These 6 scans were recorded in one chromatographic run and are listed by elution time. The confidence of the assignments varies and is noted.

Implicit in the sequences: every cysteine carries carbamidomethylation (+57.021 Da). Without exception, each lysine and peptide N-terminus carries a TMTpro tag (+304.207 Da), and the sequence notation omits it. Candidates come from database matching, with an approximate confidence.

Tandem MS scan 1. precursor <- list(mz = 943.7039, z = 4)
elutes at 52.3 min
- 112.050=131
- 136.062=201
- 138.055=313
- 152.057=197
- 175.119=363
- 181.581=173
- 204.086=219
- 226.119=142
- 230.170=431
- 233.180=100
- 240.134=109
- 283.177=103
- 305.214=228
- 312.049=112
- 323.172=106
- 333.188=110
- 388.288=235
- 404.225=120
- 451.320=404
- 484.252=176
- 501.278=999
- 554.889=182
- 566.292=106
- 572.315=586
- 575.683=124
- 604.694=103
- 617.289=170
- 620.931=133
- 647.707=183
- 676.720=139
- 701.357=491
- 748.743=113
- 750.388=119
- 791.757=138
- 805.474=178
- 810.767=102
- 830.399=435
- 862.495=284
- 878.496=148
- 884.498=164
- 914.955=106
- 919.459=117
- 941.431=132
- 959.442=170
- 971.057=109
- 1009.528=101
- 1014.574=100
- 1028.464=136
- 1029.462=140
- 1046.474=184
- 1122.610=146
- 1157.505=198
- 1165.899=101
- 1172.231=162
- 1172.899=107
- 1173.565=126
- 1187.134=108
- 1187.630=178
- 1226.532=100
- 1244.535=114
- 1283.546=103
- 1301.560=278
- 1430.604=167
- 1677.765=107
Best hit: AKKPEEESESSEEGS[+79.9663]ESEEEAPAGTR
Assignment confidence: toss-up, 50%
Close rivals: AKKPEEESESSEEGSES[+79.9663]EEEAPAGTR (toss-up, 50%)
The doubt is over which residue is modified.
Taxon: Homo sapiens
Fragment ions, assuming the first: 175.12 y1; 226.12 int. PAG; 240.13 int. APA; 305.21 intact tag; 333.19 y3; 404.23 y4; 484.25 y5-NH3; 501.28 y5; 572.32 y6; 575.68 b7+++; 604.69 b8+++; 620.93 b3++; 647.71 b9+++; 676.72 b10+++; 701.36 y7; 748.74 b12+++; 791.76 b13+++; 810.77 b14+++; 830.40 y8; 941.43 y9-H2O; 959.44 y9; 971.06 b9++; 1014.57 b10++; 1028.46 y10-H2O; 1029.46 y10-H2O M+1; 1046.47 y10; 1122.61 b12++; 1157.51 y11-H2O; 1187.13 b13++; 1187.63 b13++ M+1; 1244.54 y12-H3PO4; 1301.56 y13-H3PO4; 1430.60 y14-H3PO4

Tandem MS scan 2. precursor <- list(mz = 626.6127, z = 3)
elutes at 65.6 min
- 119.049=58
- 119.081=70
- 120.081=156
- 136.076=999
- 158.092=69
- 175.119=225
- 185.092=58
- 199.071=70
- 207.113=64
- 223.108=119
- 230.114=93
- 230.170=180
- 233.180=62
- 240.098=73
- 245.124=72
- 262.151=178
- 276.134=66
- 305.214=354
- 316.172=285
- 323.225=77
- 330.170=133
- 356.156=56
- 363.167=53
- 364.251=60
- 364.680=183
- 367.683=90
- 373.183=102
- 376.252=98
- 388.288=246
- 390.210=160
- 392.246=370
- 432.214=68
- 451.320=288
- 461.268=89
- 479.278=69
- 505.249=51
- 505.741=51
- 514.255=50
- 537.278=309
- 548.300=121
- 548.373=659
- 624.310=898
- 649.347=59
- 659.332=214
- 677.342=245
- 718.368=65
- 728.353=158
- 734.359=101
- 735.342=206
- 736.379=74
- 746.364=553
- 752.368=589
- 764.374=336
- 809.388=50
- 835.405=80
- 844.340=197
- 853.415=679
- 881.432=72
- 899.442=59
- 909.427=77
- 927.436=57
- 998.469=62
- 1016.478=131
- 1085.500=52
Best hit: SSS[+79.9663]ESYTQSFQSR
Assignment confidence: very likely, 85%
Close rivals: SSSES[+79.9663]YTQSFQSR (long shot, 10%)
The doubt is over which residue is modified.
Chemical formula: C69[13C]7H118N19[15N]2O32P
Calculated monoisotopic mass: 1876.8165 Da
Precursor mass error: -0.1 ppm
Taxon: Homo sapiens
Fragment ions, assuming the first: 120.08 immonium F; 136.08 immonium Y; 158.09 y1-NH3; 175.12 y1; 230.11 int. TQ; 245.12 y2-NH3; 262.15 y2; 276.13 int. FQ; 305.21 intact tag; 363.17 int. QSF; 364.25 a1; 367.68 y6-H2O++; 373.18 y3-NH3; 390.21 y3; 392.25 b1; 461.27 b2-H2O; 479.28 b2; 537.28 y4; 548.30 b3-H3PO4; 624.31 y5; 677.34 b4-H3PO4; 734.36 y6-H2O; 735.34 y6-NH3; 752.37 y6; 764.37 b5-H3PO4; 835.41 y7-H2O; 844.34 b5-H2O; 853.42 y7; 927.44 b6-H3PO4; 998.47 y8-H2O; 1016.48 y8; 1085.50 y9-H2O

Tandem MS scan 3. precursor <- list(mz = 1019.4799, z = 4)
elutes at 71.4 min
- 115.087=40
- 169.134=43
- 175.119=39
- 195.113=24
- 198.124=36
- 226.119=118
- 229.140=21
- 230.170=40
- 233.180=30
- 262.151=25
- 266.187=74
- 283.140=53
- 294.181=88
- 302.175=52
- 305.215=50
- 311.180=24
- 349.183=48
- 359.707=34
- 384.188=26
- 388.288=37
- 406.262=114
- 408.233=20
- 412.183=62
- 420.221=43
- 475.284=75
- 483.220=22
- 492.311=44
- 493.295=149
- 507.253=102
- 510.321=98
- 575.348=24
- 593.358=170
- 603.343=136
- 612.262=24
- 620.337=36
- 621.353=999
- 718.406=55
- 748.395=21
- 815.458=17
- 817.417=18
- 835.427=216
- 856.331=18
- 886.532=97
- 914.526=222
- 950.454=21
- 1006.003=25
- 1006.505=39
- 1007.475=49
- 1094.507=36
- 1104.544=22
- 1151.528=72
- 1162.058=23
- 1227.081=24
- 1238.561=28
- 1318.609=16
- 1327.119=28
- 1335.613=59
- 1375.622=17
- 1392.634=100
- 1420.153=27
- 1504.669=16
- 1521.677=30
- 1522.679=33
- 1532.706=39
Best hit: TSQPPVPQGEAEEDS[+79.9663]QGKEGPSGSGDSQLSASSR
Assignment confidence: near certain, 99%
Chemical formula: C151[13C]14H267N44[15N]4O69P
Calculated monoisotopic mass: 4073.8948 Da
Precursor mass error: -1.1 ppm
Taxon: Homo sapiens
Fragment ions: 175.12 y1; 195.11 int. PP; 198.12 int. QP-CO; 226.12 int. QP; 262.15 y2; 283.14 int. PQG; 294.18 int. PPV; 305.22 intact tag; 349.18 y3; 406.26 b1; 412.18 int. PQGE; 420.22 y4; 475.28 b2-H2O; 483.22 int. PQGEA; 493.30 b2; 507.25 y5; 593.36 a3; 603.34 b3-H2O; 612.26 int. PQGEAE; 620.34 y6; 621.35 b3; 718.41 b4; 748.40 y7; 815.46 b5; 817.42 y8-H2O; 835.43 y8; 886.53 a6; 914.53 b6; 950.45 y9; 1006.00 y18++; 1006.51 y18++ M+1; 1007.48 y10; 1094.51 y11; 1104.54 y20-H3PO4++; 1151.53 y12; 1162.06 y21-H3PO4++; 1238.56 y13; 1335.61 y14; 1392.63 y15; 1521.68 y16; 1522.68 y16 M+1

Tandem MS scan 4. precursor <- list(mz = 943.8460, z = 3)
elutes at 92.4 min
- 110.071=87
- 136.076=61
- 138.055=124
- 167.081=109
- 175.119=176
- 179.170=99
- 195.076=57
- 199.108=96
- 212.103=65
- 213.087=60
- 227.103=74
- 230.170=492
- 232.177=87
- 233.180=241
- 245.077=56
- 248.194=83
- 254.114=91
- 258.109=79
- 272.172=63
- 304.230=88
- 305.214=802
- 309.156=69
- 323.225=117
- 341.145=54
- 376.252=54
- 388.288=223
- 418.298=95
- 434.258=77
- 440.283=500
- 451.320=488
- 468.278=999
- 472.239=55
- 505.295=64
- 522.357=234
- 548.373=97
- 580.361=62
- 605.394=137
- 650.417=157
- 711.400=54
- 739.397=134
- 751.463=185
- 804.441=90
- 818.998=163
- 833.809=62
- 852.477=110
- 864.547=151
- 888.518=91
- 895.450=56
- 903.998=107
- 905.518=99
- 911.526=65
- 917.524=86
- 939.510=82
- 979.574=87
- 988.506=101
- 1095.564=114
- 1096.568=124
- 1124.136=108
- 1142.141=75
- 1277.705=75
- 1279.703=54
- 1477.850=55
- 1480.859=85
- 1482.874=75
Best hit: YPSSISSS[+79.9663]PQKDLTQAK
Assignment confidence: likely, 80%
Close rivals: YPSSISS[+79.9663]SPQKDLTQAK (long shot, 20%)
The doubt is over which residue is modified.
Taxon: Homo sapiens
Fragment ions, assuming the first: 136.08 immonium Y; 305.21 intact tag; 440.28 a1; 451.32 y1; 468.28 b1; 472.24 int. PSSIS; 522.36 y2; 650.42 y3; 711.40 a4; 739.40 b4; 751.46 y4; 819.00 y9++; 852.48 b5; 864.55 y5; 939.51 b6; 979.57 y6; 1095.56 b8-H3PO4; 1096.57 b8-H3PO4 M+1

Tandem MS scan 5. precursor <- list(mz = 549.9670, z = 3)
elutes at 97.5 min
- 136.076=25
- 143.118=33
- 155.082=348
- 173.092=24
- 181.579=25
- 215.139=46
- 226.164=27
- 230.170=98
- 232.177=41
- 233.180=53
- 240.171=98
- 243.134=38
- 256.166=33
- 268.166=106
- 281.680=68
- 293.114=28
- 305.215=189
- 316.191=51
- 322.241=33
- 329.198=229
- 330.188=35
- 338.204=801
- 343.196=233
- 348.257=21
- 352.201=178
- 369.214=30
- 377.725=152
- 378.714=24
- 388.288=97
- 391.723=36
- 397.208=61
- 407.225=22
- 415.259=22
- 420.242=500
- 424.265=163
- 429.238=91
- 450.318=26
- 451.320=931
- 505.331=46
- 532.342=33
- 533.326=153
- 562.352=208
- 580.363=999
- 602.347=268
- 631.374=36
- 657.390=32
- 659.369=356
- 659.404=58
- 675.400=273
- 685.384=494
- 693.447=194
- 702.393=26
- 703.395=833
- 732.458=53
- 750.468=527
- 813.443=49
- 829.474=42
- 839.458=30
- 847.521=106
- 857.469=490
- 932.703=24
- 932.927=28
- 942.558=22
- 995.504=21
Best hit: DLS[+79.9663]TPGLEK
Assignment confidence: likely, 80%
Close rivals: DLST[+79.9663]PGLEK (long shot, 20%)
The doubt is over which residue is modified.
Taxon: Homo sapiens
Fragment ions, assuming the first: 155.08 int. PG; 215.14 int. LE-CO; 226.16 y1++; 243.13 int. LE; 268.17 int. PGL; 281.68 y2-H2O++; 305.22 intact tag; 369.21 int. TPGL; 397.21 int. PGLE; 415.26 y5-H2O++; 420.24 b1; 424.27 y5++; 451.32 y1; 505.33 a2; 533.33 b2; 562.35 y2-H2O; 580.36 y2; 602.35 b3-H3PO4; 693.45 y3; 703.40 b4-H3PO4; 732.46 y4-H2O; 750.47 y4; 847.52 y5; 857.47 b6-H3PO4

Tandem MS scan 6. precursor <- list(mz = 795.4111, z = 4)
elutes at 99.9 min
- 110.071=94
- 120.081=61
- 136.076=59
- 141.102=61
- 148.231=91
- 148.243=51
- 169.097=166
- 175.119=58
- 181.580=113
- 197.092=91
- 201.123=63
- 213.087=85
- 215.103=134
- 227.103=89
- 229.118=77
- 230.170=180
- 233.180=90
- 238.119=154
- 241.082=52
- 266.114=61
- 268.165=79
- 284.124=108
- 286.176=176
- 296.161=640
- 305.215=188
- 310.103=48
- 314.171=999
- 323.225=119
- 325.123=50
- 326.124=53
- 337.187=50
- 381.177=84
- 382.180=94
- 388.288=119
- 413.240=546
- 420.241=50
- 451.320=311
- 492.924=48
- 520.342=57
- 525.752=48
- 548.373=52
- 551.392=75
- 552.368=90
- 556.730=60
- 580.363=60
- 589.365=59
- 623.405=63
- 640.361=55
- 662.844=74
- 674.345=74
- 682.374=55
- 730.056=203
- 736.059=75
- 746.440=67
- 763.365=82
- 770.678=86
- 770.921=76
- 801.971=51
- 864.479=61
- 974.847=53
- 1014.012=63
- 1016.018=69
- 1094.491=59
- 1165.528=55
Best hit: RESCGSS[+79.9663]VLTDFEGKDVATK
Assignment confidence: toss-up, 40%
Close rivals: RESCGS[+79.9663]SVLTDFEGKDVATK (long shot, 35%); RES[+79.9663]CGSSVLTDFEGKDVATK (long shot, 15%)
The doubt is over which residue is modified.
Taxon: Homo sapiens
Fragment ions, assuming the first: 120.08 immonium F; 305.22 intact tag; 451.32 y1; 525.75 b7-H3PO4++; 552.37 y2; 623.41 y3; 770.92 precursor-H3PO4++++; 801.97 y9++

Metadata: The sample was prepared from Homo sapiens. Organoids were sonicated and digested with trypsin on S-Traps, then labelled in five TMTpro 16-plexes with a pooled reference channel. Peptides were split for high-pH reverse-phase fractionation (8 fractions) and Fe-NTA phosphopeptide enrichment (5 fractions), then analysed on an Orbitrap Fusion Lumos. Conditions of this sample: material: cortical organoids. Digest: trypsin. The instrument in this experiment was Orbitrap Fusion Lumos; ions were fragmented by HCD.